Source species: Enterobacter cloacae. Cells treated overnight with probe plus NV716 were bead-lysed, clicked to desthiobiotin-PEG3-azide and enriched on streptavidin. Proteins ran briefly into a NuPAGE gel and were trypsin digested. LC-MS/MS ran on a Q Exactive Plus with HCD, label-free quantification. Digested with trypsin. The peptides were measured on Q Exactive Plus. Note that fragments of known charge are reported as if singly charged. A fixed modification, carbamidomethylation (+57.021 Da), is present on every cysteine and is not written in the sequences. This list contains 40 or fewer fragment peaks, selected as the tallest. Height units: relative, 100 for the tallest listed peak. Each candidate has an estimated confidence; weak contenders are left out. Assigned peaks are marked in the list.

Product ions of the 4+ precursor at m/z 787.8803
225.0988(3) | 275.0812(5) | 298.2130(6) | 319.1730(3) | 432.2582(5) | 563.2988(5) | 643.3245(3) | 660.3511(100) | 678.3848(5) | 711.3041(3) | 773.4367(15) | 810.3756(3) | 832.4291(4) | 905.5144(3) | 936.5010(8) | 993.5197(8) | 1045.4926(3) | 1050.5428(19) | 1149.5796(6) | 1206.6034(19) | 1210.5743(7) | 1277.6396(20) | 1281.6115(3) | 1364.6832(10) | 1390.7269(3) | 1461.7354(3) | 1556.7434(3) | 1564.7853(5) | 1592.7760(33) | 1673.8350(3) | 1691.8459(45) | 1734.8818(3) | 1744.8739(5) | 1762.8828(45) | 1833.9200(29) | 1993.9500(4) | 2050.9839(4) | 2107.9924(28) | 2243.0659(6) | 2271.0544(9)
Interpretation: none found
Observed mass: 3147.492 Da